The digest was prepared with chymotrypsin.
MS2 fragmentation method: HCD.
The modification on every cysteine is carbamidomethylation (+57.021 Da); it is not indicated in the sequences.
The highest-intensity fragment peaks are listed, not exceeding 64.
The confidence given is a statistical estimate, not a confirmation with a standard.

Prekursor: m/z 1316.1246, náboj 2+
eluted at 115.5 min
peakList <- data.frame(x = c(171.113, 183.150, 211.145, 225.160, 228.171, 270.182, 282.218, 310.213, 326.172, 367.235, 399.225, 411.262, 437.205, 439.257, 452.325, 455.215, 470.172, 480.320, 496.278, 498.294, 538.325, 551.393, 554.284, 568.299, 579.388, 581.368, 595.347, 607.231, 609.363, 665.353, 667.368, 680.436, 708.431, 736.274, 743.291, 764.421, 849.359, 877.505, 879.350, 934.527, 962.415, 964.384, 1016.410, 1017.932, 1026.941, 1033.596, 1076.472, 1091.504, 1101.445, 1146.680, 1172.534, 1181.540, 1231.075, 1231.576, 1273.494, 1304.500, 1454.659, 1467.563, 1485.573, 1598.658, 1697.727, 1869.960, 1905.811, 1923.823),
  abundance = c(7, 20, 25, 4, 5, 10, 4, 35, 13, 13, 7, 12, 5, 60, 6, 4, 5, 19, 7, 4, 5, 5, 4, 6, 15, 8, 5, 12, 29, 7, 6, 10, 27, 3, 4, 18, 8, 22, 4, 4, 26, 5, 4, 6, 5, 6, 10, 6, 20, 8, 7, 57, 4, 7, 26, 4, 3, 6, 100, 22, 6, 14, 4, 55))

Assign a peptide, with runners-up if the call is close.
{"GLVPIVEPEVIPDGDHDLEHCQY": "99%"}

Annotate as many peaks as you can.
* 171.113 = b2
* 183.150 = PI-28 internal
* 211.145 = PI internal
* 270.182 = b3
* 310.213 = LVP internal
* 326.172 = VEP internal
* 367.235 = b4
* 439.257 = PIVE internal
* 452.325 = a5
* 455.215 = VEPE internal
* 470.172 = y3
* 480.320 = b5
* 551.393 = a6
* 579.388 = b6
* 607.231 = y4
* 665.353 = PIVEPE internal
* 680.436 = a7
* 708.431 = b7
* 736.274 = y5
* 743.291 = y12^2+
* 849.359 = y6
* 934.527 = b9
* 962.415 = y16^2+
* 964.384 = y7
* 1017.932 = y17-18^2+
* 1026.941 = y17^2+
* 1033.596 = b10
* 1076.472 = y18^2+
* 1101.445 = y8
* 1146.680 = b11
* 1172.534 = y20-18^2+
* 1181.540 = y20^2+
* 1231.075 = y21^2+
* 1231.576 = y21^2+ isotope
* 1273.494 = y10
* 1467.563 = y12-18
* 1485.573 = y12
* 1598.658 = y13
* 1697.727 = y14
* 1905.811 = y16-18
* 1923.823 = y16

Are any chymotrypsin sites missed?
2, located after L2 and L18.

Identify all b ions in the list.
b2, b3, b4, b5, b6, b7, b9, b10 and b11.

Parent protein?
Fructose-bisphosphate aldolase B (ALDOB, P05062), residues 182 to 204.